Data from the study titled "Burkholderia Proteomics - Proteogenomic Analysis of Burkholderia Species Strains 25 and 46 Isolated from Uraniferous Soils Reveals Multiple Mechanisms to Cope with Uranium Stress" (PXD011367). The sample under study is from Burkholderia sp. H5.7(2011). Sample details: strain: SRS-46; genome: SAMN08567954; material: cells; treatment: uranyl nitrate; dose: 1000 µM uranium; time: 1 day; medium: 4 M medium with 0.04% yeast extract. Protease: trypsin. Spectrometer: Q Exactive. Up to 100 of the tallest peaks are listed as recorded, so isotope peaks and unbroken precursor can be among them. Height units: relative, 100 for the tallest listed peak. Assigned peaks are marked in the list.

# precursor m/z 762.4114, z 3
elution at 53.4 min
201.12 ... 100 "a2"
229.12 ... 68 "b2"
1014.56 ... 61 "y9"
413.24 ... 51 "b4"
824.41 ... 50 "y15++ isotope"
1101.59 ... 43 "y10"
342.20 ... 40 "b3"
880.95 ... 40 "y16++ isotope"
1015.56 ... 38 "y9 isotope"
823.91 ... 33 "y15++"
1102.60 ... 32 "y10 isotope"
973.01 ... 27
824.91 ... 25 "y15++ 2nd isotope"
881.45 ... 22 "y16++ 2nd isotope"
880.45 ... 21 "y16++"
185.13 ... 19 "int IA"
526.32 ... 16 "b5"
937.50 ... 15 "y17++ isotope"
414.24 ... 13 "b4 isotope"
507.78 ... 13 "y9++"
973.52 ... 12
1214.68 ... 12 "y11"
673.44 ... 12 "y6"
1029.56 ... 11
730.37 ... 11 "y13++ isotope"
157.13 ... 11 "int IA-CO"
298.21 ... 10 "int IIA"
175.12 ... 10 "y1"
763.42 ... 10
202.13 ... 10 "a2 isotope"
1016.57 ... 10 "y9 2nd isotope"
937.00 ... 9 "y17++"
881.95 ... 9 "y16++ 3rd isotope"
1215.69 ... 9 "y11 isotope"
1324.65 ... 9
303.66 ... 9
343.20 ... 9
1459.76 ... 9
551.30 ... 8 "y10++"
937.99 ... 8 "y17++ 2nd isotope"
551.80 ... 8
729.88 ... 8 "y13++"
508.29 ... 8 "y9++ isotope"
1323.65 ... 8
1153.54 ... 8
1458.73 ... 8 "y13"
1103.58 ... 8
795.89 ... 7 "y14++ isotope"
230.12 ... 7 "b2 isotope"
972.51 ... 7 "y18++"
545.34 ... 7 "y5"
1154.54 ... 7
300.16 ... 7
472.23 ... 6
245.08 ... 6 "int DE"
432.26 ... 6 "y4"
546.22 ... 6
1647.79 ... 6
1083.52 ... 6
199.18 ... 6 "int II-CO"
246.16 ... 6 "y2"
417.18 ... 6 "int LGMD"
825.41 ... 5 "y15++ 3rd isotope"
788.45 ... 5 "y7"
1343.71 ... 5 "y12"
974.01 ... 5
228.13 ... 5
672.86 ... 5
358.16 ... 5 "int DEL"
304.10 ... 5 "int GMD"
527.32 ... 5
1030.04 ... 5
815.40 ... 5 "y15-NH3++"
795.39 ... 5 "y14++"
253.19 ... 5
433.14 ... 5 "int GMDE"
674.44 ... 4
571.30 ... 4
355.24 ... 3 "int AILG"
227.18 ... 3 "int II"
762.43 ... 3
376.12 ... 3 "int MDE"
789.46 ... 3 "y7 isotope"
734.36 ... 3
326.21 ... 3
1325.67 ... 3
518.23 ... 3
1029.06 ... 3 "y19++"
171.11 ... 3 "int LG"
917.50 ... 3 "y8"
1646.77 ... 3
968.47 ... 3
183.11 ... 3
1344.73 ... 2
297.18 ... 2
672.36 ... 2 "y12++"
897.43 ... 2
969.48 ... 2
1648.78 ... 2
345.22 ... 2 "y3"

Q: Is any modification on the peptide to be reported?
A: No, none.

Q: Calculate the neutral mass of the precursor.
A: 2284.212 Da, obtained as 3 × (m/z − 1.00728).

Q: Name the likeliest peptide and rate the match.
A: DIIAILGMDELSPEDKLSVAR
Assignment confidence: 99%
Runners-up: none

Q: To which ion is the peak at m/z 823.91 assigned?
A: The peak at m/z 823.91 is the ion y15++, which here means the last 15 residues (GMDELSPEDKLSVAR), charge 2+.

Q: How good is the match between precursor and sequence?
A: Taking 762.4068 as the calculated m/z, the error equals +6.1 ppm.

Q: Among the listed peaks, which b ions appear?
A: b2, b3, b4 and b5.